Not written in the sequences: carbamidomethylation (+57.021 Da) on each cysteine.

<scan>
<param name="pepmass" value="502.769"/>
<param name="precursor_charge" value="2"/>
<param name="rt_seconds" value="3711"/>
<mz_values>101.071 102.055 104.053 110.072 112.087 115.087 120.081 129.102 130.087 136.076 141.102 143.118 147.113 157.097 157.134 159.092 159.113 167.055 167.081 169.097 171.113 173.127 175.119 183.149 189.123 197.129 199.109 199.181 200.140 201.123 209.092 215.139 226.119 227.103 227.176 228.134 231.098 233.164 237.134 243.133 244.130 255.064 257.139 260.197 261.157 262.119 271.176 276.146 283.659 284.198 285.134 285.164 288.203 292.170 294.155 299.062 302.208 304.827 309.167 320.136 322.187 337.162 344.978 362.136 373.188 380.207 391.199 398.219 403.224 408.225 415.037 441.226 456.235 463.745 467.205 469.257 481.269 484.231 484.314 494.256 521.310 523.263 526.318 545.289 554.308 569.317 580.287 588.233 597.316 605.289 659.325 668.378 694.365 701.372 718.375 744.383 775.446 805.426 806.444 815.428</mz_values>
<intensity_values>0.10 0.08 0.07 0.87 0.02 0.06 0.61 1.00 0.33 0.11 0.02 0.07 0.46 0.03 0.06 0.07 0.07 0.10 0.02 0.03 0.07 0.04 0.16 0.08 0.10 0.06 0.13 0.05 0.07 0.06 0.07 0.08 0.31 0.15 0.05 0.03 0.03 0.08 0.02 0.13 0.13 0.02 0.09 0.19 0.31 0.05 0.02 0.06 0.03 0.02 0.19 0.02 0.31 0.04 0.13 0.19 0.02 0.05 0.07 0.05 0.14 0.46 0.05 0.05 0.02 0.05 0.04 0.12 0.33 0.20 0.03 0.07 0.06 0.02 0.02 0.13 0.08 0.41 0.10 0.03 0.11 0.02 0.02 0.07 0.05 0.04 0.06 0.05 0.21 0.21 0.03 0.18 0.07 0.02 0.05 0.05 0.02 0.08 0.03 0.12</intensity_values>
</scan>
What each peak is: 147.113 is y1 +K, 261.157 is y2 +N, 408.225 is y3 +F, 521.310 is y4 +I, 668.378 is y5 +F, 403.224 is y6++ +H, 337.162 is b3 +(+43.01)-GVH, 484.231 is b4 +F, 597.316 is b5 +I, 744.383 is b6 +F, 129.102 is y1-H2O, 130.087 is y1-NH3, 244.130 is y2-NH3, 391.199 is y3-NH3, 309.167 is a3, 456.235 is a4, 569.317 is a5, 494.256 is prec-NH3++, 237.134 is int(VH), 257.139 is int(HF-CO), 262.119 is int(FN), 285.134 is int(HF), 398.219 is int(HFI), 545.289 is int(HFIF), 110.072 is imm. H, 120.081 is imm. F
Proposed sequence: (+43.01)-GVHFIFNK (99%)
Protein match: NADPH oxidase 2 (CYBB, P04839)
Precursor neutral mass: 1003.523 Da

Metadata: This one is from Homo sapiens. Recorded for this sample: material: liver tissue; method: LC-MS/MS, Q Exactive HF. Digestion of the proteins employed trypsin. The method of fragmentation was HCD.